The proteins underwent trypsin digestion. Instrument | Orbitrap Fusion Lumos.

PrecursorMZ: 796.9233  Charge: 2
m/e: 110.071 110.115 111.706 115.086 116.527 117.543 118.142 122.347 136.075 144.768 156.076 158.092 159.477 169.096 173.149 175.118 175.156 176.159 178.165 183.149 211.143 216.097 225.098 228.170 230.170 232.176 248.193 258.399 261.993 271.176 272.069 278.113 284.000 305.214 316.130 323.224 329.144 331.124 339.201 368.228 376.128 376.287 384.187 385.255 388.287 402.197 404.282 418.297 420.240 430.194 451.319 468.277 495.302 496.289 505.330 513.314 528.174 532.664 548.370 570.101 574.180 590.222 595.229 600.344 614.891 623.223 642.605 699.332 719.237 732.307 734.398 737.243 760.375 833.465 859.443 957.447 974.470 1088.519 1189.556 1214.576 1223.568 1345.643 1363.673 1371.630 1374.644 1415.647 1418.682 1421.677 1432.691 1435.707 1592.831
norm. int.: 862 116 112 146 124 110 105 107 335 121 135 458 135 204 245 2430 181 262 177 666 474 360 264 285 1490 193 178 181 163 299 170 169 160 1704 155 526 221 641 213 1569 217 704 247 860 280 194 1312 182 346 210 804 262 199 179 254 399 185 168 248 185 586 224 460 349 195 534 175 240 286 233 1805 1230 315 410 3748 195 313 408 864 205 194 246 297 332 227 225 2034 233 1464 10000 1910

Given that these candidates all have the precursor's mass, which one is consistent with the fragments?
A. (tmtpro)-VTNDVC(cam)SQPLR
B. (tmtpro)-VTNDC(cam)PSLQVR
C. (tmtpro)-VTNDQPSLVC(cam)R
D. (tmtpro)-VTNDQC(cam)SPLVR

Candidate A: (tmtpro)-VTNDVC(cam)SQPLR. The matched b and y ions number 13 for A, 8 for B, 8 for C and 8 for D.

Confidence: 99%
Interpreted peaks: 158.092 y1-NH3 | 175.118 y1 | 271.176 y2-NH3 | 305.214 tag ion | 329.144 int(NDV) | 331.124 int(TND) | 339.201 int(QPL) | 368.228 y3-NH3 | 376.128 int(C(cam)SQ) | 376.287 a1 | 385.255 y3 | 404.282 b1 | 430.194 int(TNDV) | 495.302 y4-H2O | 496.289 y4-NH3 | 505.330 b2 | 513.314 y4 | 600.344 y5 | 734.398 b4 | 760.375 y6 | 833.465 b5 | 859.443 y7 | 957.447 y8-NH3 | 974.470 y8 | 1088.519 y9 | 1189.556 y10 | 1592.831 p